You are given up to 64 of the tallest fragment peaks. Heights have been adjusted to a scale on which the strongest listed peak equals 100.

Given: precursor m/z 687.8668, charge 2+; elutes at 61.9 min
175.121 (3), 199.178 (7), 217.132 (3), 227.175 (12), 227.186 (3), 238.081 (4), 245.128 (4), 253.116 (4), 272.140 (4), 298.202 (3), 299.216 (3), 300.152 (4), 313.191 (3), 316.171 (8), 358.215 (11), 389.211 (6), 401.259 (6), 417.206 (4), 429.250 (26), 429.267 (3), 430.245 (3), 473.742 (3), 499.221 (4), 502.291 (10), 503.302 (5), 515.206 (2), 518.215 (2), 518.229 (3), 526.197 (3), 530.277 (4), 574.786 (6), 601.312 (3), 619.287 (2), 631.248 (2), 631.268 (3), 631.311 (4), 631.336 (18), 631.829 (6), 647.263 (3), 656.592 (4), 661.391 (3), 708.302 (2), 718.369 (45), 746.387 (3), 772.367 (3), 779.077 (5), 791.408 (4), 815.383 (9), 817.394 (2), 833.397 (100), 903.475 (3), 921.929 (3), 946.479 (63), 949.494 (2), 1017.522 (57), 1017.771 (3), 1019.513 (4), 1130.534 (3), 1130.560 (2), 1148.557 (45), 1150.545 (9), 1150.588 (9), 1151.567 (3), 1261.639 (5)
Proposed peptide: ILMAIDSELVDR
Estimated confidence: near certain
Mods: none | Elemental formula: C59H103N15O20S | Share of listed intensity explained: 74% | Bond coverage: 10 of 11 | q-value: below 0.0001
Fragment ions:
- y_1+, 175.12
- a_2+, 199.18
- b_2+, 227.18
- internal AID, 300.15
- b_3+, 358.22
- y_3+, 389.21
- a_4+, 401.26
- y_7++, 417.21
- b_4+, 429.25
- y_8++, 473.74
- y_4+, 502.29
- y_10++, 574.79
- y_5+, 631.34
- y_6+, 718.37
- y_7-H2O+, 815.38
- y_7+, 833.40
- y_8+, 946.48
- y_9+, 1017.52
- y_10-H2O+, 1130.56
- y_10+, 1148.56
- y_11+, 1261.64

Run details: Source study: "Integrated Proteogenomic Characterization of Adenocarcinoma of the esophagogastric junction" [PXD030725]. The sample material stems from Homo sapiens. Sample conditions: material: esophagogastric junction tissue. Peptides were generated by digestion with trypsin. Spectra from autoflex.